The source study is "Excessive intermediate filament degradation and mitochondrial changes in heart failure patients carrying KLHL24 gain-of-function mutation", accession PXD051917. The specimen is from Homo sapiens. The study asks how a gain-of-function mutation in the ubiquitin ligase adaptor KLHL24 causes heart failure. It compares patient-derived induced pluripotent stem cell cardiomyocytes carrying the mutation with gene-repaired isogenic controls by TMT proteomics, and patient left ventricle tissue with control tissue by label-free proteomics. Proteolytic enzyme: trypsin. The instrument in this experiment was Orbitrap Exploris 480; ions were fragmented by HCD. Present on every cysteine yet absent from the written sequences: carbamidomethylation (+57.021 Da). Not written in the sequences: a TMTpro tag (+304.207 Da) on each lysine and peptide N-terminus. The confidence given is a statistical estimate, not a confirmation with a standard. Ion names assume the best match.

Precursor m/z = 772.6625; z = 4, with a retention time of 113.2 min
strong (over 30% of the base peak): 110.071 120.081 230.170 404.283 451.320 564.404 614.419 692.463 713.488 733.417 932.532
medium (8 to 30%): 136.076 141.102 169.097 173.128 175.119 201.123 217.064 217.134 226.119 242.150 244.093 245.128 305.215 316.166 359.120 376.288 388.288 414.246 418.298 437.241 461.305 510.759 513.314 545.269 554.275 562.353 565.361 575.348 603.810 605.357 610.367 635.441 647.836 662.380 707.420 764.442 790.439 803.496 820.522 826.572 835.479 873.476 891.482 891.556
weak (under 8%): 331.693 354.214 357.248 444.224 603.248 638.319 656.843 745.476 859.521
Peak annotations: 451.32 is y1 | 564.40 is y2 | 635.44 is y3 | 692.46 is y4 | 820.52 is y5 | 891.56 is y6 | 404.28 is b1 | 605.36 is b3 | 662.38 is b4 | 733.42 is b5 | 790.44 is b6 | 891.48 is b7 | 803.50 is y5-NH3 | 873.48 is b7-H2O | 376.29 is a1 | 242.15 is GAL internal | 316.17 is PFA internal | 359.12 is DEN internal | 444.22 is PFAQ internal | 120.08 is immonium F | 305.22 is whole tag
Top candidate: VSNGAGTM[+15.9949]SVSLVADENPFAQGALK, 99%
Mods: oxidation on M8 | Chemical formula: C121[13C]14H221N31[15N]4O44S | Calculated monoisotopic mass: 3086.6203 Da | Mass error: +0.2 ppm | Matched intensity: 44% | Bond coverage: 12 of 24 | From protein: Gelsolin (GSN, P06396)
Likely also present: VPIVIQDDSLPAGPPPQIR, 3+, precursor 772.78. Ions: 175.12 is y1 | 513.31 is y4 | 610.37 is y5 | 614.42 is b3 | 707.42 is y6 | 713.49 is b4 | 764.44 is y7 | 826.57 is b5 | 835.48 is y8 | 932.53 is y9